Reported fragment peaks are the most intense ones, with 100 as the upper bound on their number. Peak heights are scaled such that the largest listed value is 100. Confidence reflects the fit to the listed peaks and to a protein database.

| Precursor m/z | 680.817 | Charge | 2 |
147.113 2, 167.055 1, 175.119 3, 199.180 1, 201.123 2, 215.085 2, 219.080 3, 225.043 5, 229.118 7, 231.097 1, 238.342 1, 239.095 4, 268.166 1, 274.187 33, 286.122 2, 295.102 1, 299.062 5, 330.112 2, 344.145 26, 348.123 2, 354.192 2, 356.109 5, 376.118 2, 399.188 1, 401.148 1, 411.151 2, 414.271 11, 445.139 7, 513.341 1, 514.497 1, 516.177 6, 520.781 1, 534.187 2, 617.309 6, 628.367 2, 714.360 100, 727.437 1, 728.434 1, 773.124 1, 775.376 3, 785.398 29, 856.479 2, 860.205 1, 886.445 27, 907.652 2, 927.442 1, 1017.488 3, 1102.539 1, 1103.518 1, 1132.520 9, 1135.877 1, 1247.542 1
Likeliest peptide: IDDMTAPPMDVR, secure
Modified residues: none; Theoretical neutral mass: 1359.6163 Da; Bond coverage: 9 of 11; Protein: Replication protein A 32 kDa subunit (Rpa2, Q62193); Residues: 94-105; Neutral mass: 1359.619 Da; Order not fixed by the main ion series: P8-D10
Identified fragments:
y6 714.360
y2 274.187
y7 785.398
y8 886.445
b3 344.145
y10 1132.520
b2 229.118
y5 617.309
y9 1017.488
y1 175.119
a2 201.123
internal DMT-H2O 330.112
internal DMT 348.123
y11 1247.542

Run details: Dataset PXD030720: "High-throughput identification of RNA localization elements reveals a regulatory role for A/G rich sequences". The sample was taken from Mus musculus. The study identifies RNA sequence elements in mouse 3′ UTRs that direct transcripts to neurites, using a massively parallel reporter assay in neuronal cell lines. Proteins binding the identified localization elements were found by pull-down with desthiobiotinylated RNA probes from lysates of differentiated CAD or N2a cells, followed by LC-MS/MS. Experimental condition: material: RNA pull-down eluate from differentiated neuronal cell lysate; extract: desthiobiotinylated RNA affinity purification. Digested with trypsin. Measured on Q Exactive HF. Fragments with a clear isotope pattern were recalculated as singly charged ions.